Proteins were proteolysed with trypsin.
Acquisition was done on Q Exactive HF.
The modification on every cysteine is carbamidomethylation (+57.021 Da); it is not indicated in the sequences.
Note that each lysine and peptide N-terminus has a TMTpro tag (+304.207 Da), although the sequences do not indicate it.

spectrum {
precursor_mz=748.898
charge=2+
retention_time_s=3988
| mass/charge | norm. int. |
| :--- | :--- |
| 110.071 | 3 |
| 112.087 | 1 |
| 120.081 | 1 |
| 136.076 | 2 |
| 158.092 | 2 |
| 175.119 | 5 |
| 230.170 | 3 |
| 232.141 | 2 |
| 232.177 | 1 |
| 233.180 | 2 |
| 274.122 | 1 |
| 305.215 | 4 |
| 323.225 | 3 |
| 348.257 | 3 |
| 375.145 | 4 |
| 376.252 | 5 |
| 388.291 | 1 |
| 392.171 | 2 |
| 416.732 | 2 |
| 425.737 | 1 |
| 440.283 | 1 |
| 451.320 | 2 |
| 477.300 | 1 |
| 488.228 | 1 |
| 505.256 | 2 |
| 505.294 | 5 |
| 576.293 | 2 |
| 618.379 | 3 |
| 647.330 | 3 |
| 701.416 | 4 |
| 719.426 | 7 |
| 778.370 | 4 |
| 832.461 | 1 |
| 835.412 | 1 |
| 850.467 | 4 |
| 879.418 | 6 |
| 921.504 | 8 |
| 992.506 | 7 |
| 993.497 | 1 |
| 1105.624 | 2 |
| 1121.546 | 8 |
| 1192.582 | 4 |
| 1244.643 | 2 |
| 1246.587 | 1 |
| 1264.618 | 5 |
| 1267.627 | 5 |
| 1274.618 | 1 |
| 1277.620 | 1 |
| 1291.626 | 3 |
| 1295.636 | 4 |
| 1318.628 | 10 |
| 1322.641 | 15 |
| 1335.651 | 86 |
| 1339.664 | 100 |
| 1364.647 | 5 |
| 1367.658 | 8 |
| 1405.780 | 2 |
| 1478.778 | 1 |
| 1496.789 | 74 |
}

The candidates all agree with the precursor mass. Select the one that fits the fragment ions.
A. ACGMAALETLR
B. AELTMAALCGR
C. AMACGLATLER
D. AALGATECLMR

The answer is B. b and y ion matches: 3 for A, 17 for B, 3 for C and 3 for D.

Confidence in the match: high, 99%
Annotation: y1 (175.119); y2 (232.141); y3 (392.171); y4 (505.256); y5 (576.293); y6 (647.330); y7 (778.370); y8 (879.418); y9 (992.506); y10 (1121.546); b1 (376.252); b2 (505.294); b3 (618.379); b4 (719.426); b5 (850.467); b6 (921.504); b8 (1105.624); y1-17 (158.092); y3-17 (375.145); y4-17 (488.228); b4-18 (701.416); b5-18 (832.461); a1 (348.257); a2 (477.300); parent (1496.789); internal MAA (274.122); Imm-R-17 (112.087); intact tag (305.215)